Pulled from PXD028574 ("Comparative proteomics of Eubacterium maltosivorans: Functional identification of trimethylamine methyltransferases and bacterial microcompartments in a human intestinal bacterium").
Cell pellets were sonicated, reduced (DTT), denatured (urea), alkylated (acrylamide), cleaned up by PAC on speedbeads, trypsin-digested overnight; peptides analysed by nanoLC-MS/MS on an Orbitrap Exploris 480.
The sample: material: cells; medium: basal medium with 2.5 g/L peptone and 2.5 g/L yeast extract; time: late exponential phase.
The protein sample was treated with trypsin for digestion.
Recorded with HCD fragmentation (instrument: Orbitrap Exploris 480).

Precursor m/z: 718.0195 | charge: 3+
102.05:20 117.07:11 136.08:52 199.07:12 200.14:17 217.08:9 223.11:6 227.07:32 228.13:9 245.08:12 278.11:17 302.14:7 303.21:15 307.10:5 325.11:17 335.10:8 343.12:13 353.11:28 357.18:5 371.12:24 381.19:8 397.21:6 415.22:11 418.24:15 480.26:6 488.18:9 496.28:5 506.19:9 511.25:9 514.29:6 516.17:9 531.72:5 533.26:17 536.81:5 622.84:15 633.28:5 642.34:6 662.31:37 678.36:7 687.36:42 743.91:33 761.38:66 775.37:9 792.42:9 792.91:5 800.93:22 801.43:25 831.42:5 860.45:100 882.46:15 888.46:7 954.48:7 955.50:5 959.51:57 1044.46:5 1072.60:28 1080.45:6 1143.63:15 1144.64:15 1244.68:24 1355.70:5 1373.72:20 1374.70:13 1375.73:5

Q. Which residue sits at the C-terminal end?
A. K, lysine.

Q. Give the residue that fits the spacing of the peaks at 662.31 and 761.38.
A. The separation is 99.07, consistent with valine (V) at residue mass 99.07.

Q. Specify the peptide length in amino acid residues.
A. Its length is 19 residues.

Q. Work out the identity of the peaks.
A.
ion	m/z
y2	303.21
y3	418.24
y4	533.26
y5	662.31
y6	761.38
y6^2	381.19
y7	860.45
y8	959.51
y8^2	480.26
y9	1072.60
y9^2	536.81
y10	1143.63
y11	1244.68
y11^2	622.84
y12	1373.72
y12^2	687.36
y13^2	743.91
y14^2	800.93
y15^2	882.46
y17^2	954.48
b2	245.08
b10	1080.45
y12-H2O	1355.70
y12-H2O^2	678.36
y14-NH3^2	792.42
b2-H2O	227.07
b4-H2O	371.12
a1	102.05
a2	217.08
internal-NI-CO	200.14
internal-NI	228.13
internal-YN	278.11
internal-ETA	302.14
internal-NIE	357.18
internal-IETA	415.22
Y immonium	136.08
y14^2 isotope	801.43
y10 isotope	1144.64

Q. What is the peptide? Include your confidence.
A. EDGSYNIETALVVVEDDRK
Est. probability: 99%
Runners-up: n/a